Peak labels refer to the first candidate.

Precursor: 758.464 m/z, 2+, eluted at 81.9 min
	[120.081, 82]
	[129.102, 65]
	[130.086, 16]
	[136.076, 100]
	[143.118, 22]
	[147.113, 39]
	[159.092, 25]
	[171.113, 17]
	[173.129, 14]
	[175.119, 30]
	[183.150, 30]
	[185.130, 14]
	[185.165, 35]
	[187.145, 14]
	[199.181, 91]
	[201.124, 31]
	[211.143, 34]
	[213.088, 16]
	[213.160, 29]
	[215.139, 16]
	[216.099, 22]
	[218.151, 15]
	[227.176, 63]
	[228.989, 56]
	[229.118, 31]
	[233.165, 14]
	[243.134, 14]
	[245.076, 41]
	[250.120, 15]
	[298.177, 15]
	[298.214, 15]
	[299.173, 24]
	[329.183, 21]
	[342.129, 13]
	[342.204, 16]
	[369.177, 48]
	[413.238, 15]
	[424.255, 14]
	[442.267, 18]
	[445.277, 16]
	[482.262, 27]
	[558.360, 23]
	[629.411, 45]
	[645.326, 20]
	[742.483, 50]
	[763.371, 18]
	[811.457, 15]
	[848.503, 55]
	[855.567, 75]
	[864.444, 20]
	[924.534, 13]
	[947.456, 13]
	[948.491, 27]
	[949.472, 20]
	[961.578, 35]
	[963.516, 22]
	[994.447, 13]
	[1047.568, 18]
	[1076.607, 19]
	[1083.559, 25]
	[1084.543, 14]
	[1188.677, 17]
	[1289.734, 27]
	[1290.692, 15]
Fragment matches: y1 (147.113), y2 (218.151), y8 (848.503), y9 (961.578), y12 (1188.677), y13 (1289.734), b2 (227.176), b5 (442.267), y1-H2O (129.102), y1-NH3 (130.086), y2-NH3 (201.124), b5-H2O (424.255), a2 (199.181), internal TGG (216.099), internal LIA (298.214), internal LTGG (329.183), imm F (120.081)
Peptide: ILTGGLIAELFAVAK [near certain]
Monoisotopic mass: 1514.9072 Da; Matched intensity: 34%; Cleavages seen: 7 of 14; Measured neutral mass: 1514.913 Da
Likely co-fragmented peptide: NYKEDLSVEETILLALNALK [z=3] - y4 (445.277), y5 (558.360), y7 (742.483), y8 (855.567)

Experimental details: Recorded for this sample: organism: Metallosphaera javensis; material: whole cells; treatment: none (host monoculture). The proteins had been digested by trypsin. Which instrument and fragmentation? Orbitrap Exploris 480 and HCD.